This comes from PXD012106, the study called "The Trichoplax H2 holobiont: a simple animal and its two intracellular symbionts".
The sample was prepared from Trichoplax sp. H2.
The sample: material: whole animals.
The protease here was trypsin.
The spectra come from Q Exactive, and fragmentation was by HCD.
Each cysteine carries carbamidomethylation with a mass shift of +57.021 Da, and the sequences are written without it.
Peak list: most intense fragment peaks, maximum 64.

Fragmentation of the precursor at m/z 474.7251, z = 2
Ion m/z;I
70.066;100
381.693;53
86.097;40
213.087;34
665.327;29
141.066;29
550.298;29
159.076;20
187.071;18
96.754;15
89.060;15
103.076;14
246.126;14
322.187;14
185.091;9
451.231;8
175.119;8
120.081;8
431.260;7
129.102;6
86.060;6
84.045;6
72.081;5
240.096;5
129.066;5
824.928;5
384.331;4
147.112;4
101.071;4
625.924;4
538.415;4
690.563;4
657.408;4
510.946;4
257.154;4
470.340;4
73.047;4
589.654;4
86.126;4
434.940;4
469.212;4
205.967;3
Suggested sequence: ADPDVEFR (confident)
PTMs: none
Molecular formula: C41H61N11O15
Error: +0.8 ppm
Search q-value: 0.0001
From protein: Aminopeptidase (TRIADDRAFT_63531, B3RHX6)
Residues: 6-13
Measured neutral mass: 947.436 Da
Residues whose order the peaks leave open: A1-D2
Peak identities:
- 175.12: y1+ +R
- 322.19: y2+ +F
- 451.23: y3+ +E
- 550.30: y4+ +V
- 665.33: y5+ +D
- 381.69: y6++ +P
- 187.07: b2+ +AD
- 159.08: a2+
- 185.09: int(DP-CO)
- 213.09: int(DP)
- 70.07: imm(P)
- 72.08: imm(V)
- 84.05: imm(E-H2O)
- 120.08: imm(F)